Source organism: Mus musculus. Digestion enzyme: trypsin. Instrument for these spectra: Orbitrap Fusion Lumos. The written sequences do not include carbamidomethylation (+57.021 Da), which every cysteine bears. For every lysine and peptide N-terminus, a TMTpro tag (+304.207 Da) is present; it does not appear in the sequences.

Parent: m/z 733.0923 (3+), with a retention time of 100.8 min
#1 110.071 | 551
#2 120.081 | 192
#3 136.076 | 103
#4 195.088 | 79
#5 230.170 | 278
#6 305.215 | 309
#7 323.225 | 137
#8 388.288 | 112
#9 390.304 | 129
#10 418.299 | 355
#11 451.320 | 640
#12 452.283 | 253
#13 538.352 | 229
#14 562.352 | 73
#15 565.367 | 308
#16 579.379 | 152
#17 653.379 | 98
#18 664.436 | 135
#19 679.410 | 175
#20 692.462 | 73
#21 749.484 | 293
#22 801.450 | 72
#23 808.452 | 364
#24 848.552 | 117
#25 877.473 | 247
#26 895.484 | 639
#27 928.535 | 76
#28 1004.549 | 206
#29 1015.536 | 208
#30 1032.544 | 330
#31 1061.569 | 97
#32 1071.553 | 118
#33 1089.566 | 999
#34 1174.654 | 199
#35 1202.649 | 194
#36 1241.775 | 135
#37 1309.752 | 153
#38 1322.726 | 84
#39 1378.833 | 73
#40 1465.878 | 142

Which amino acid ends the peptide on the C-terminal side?
K = lysine.

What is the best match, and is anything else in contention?
LFNESHGIFVGLQK, very strong

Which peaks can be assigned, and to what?
| m/z | ion |
|---|---|
| 451.32 | y1 |
| 579.38 | y2 |
| 692.46 | y3 |
| 749.48 | y4 |
| 848.55 | y5 |
| 418.30 | b1 |
| 565.37 | b2 |
| 679.41 | b3 |
| 808.45 | b4 |
| 895.48 | b5 |
| 1032.54 | b6 |
| 1089.57 | b7 |
| 1202.65 | b8 |
| 562.35 | y2-NH3 |
| 877.47 | b5-H2O |
| 1071.55 | b7-H2O |
| 390.30 | a1 |
| 1004.55 | a6 |
| 1061.57 | a7 |
| 1174.65 | a8 |
| 195.09 | int. HG |
| 110.07 | H immonium |
| 120.08 | F immonium |
| 305.22 | cleaved tag |

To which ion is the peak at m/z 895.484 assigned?
The ion at m/z 895.484 is b5, corresponding to the first 5 residues (LFNES), charge 1+.